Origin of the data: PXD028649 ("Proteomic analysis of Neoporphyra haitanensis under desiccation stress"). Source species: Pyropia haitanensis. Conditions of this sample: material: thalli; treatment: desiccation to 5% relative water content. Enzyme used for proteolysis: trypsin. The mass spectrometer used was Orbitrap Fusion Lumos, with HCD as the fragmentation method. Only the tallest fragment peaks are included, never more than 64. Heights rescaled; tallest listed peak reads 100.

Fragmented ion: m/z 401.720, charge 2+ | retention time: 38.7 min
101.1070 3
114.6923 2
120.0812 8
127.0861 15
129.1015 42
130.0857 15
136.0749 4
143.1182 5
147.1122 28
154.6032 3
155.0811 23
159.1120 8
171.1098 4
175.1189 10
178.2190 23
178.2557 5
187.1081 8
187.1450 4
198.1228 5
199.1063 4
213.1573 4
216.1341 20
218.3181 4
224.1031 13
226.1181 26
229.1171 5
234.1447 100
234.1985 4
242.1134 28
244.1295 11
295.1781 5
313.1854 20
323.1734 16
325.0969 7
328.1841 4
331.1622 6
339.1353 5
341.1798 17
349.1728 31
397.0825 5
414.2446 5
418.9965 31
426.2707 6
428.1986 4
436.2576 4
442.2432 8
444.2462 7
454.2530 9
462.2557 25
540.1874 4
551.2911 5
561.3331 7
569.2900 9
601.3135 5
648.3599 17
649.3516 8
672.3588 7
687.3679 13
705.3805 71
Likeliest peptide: PGSVLDSK, probability 99%
PTMs: none
Monoisotopic mass: 801.4232 Da
Backbone bonds with an ion: 7 of 7
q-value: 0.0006
Source protein: Uncharacterized protein (I4F81_000433, A0ACC3BIP5)
Residues: 81-88
Stretches of unproven order: none
Matched peaks:
101.1070 3 immonium K
114.6923 2 unknown
120.0812 8 unknown
127.0861 15 a2
129.1015 42 y1-H2O
130.0857 15 y1-NH3
136.0749 4 unknown
143.1182 5 unknown
147.1122 28 y1
154.6032 3 unknown
155.0811 23 b2
159.1120 8 int(SV-CO)
171.1098 4 unknown
175.1189 10 unknown
178.2190 23 unknown
178.2557 5 unknown
187.1081 8 int(SV)
187.1450 4 unknown
198.1228 5 unknown
199.1063 4 unknown
213.1573 4 unknown
216.1341 20 y2-H2O
218.3181 4 unknown
224.1031 13 b3-H2O
226.1181 26 int(GSV-H2O)
229.1171 5 int(LD)
234.1447 100 y2
234.1985 4 unknown
242.1134 28 b3
244.1295 11 int(GSV)
295.1781 5 unknown
313.1854 20 a4
323.1734 16 b4-H2O
325.0969 7 unknown
328.1841 4 int(VLD)
331.1622 6 y3-H2O
339.1353 5 unknown
341.1798 17 b4
349.1728 31 y3
397.0825 5 unknown
414.2446 5 unknown
418.9965 31 unknown
426.2707 6 unknown
428.1986 4 unknown
436.2576 4 b5-H2O
442.2432 8 unknown
444.2462 7 y4-H2O
454.2530 9 unknown
462.2557 25 y4
540.1874 4 unknown
551.2911 5 b6-H2O
561.3331 7 y5
569.2900 9 b6
601.3135 5 unknown
648.3599 17 y6
649.3516 8 unknown
672.3588 7 unknown
687.3679 13 y7-H2O
705.3805 71 y7